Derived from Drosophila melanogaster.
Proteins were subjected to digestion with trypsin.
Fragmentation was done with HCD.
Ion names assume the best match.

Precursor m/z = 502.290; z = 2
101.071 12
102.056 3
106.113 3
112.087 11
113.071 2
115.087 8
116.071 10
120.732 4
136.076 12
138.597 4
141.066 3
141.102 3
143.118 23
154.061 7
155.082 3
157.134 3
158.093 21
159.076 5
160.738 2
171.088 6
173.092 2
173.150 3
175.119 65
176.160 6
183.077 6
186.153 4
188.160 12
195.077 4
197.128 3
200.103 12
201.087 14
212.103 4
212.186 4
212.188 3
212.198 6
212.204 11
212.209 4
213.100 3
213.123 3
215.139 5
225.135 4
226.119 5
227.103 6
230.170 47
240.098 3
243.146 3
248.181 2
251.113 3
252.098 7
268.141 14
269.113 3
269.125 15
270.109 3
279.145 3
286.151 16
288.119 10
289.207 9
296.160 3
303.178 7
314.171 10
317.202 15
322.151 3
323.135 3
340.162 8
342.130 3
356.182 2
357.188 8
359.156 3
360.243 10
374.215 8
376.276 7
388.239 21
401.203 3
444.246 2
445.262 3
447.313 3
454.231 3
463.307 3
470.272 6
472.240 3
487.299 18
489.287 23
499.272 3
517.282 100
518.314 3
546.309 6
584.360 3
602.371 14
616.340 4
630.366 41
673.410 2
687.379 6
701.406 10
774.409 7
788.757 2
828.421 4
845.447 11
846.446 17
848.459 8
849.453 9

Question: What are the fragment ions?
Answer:
| m/z | ion |
|---|---|
| 175.119 | y1 |
| 303.178 | y2 |
| 374.215 | y3 |
| 487.299 | y4 |
| 616.340 | y5 |
| 687.379 | y6 |
| 317.202 | b1 |
| 388.239 | b2 |
| 517.282 | b3 |
| 630.366 | b4 |
| 701.406 | b5 |
| 158.093 | y1-NH3 |
| 286.151 | y2-NH3 |
| 357.188 | y3-NH3 |
| 470.272 | y4-NH3 |
| 499.272 | b3-H2O |
| 289.207 | a1 |
| 360.243 | a2 |
| 489.287 | a3 |
| 602.371 | a4 |
| 673.410 | a5 |
| 173.092 | internal AE-CO |
| 183.077 | internal AE-H2O |
| 200.103 | internal AQ |
| 201.087 | internal AE |
| 296.160 | internal AEL-H2O |
| 314.171 | internal AEL |
| 101.071 | imm. Q |
| 102.056 | imm. E |
| 112.087 | imm. R-NH3 |
| 230.170 | cleaved tag |

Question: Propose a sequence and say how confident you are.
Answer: [TMT6plex]-SAELAQR (95%)

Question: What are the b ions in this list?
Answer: b1, b2, b3, b4 and b5.

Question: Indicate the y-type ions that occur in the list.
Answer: y1, y2, y3, y4, y5 and y6.

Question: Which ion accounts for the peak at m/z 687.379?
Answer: The annotation at m/z 687.379 is y6, which stands for the last 6 residues (AELAQR), charge 1+.

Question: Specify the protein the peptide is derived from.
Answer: Helicase domino (dom, Q9NDJ2), residues 1297 to 1303 (not unique: other genes encoding it, 2).